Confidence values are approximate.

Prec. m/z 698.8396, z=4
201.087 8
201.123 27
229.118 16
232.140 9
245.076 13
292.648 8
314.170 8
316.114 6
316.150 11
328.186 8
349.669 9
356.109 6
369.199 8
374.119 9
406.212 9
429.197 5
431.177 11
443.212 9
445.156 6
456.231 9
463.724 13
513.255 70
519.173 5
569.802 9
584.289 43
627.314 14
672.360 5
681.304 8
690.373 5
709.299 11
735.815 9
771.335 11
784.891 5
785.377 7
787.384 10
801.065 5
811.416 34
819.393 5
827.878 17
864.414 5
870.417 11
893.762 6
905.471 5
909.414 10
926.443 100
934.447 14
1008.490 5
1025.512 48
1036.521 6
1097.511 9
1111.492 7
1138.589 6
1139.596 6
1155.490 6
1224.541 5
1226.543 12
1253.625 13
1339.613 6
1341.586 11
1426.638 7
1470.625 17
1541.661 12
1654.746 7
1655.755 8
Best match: LAEDEYFDKIDSIDIVDINAGSHGR
How sure: secure, 99%
Modifications: none | Chemical formula: C121H186N32O44 | Matched intensity: 78% | Backbone bonds with an ion: 20 of 24 | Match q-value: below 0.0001 | Protein: Carboxynorspermidine dehydrogenase (Pden_2955, A1B695) | Residues: 159-183 | Organism: Paracoccus denitrificans | Precursor neutral mass: 2791.329 Da | Residues the ladder does not order: A2-E3, E5-Y6, F7-D8, G24-R25
Peak labels:
- y2, 232.140
- y3, 369.199
- y4, 456.231
- y5, 513.255
- y6, 584.289
- y6 2+, 292.648
- y7 2+, 349.669
- y8, 811.416
- y8 2+, 406.212
- y9, 926.443
- y9 2+, 463.724
- y10, 1025.512
- y11, 1138.589
- y11 2+, 569.802
- y12, 1253.625
- y12 2+, 627.314
- y15 2+, 784.891
- y17 2+, 905.471
- y19 2+, 1036.521
- y24 3+, 893.762
- b3, 314.170
- b4, 429.197
- b9, 1111.492
- b11, 1339.613
- b12, 1426.638
- b14, 1654.746
- b14 2+, 827.878
- y7-NH3, 681.304
- y9-NH3, 909.414
- y10-NH3, 1008.490
- internal-AE, 201.087
- internal-SI, 201.123
- internal-ID, 229.118
- internal-ED, 245.076
- internal-AED, 316.114
- internal-IDS, 316.150
- internal-DIV, 328.186
- internal-EDE-H2O, 356.109
- internal-EDE, 374.119
- internal-DSID, 431.177
- internal-DIVD, 443.212
- internal-AEDE, 445.156
- y11 13C, 1139.596
- b14 13C, 1655.755

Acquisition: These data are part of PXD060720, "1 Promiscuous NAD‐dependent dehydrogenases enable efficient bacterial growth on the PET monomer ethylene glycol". This one is from Paracoccus denitrificans SD1. Recorded for this sample: material: cells. Proteolytic enzyme: trypsin. Spectra were acquired by HCD fragmentation; the instrument was Orbitrap Exploris 480.